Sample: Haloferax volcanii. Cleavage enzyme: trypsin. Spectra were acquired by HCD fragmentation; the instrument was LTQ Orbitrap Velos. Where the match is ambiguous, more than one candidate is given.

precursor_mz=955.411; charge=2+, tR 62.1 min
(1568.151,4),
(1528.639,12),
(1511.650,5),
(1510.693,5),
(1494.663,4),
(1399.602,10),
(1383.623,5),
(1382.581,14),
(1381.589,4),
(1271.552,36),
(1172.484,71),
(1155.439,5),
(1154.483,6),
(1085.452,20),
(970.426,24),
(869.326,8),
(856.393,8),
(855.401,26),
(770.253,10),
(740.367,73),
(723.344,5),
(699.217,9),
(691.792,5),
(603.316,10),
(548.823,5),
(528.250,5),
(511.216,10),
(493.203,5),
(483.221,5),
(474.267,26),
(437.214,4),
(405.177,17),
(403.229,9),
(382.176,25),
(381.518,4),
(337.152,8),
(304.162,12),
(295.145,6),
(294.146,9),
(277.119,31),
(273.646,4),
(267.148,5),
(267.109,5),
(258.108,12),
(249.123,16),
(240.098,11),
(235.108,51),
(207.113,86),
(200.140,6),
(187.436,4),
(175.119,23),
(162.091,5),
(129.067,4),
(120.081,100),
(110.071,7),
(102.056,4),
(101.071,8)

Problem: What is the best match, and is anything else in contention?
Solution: SFFEQVSDDDHEAVER (very high)

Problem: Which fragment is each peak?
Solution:
120.081 imm. F
207.113 a2
740.367 y6
1172.484 y10
235.108 b2
1271.552 y11
277.119 internal FE
474.267 y4
855.401 y7
382.176 b3
970.426 y8
175.119 y1
1085.452 y9
405.177 internal FEQ
249.123 internal FE-CO
1382.581 y12-NH3
258.108 internal EQ
1528.639 y13
304.162 y2
240.098 internal EQ-H2O
603.316 y5
511.216 b4
1399.602 y12
403.229 y3
101.071 imm. Q
110.071 imm. H
295.145 internal FF
1154.483 y10-H2O
1155.439 y10-NH3
267.148 internal FF-CO
1511.650 y13-NH3
483.221 a4
723.344 y6-NH3
493.203 b4-H2O
267.109 internal HE
691.792 y12-NH3 2+
102.056 imm. E
437.214 internal HEAV
1381.589 y12-H2O

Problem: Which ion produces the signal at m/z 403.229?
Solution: It is y3 at m/z 403.229: the last 3 residues (VER), charge 1+.

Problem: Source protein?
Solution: Cobalamin import ATP-binding protein BtuD (FQA18_10455, A0A558GAB9), residues 143 to 158 (other genes whose proteins hold it: 2).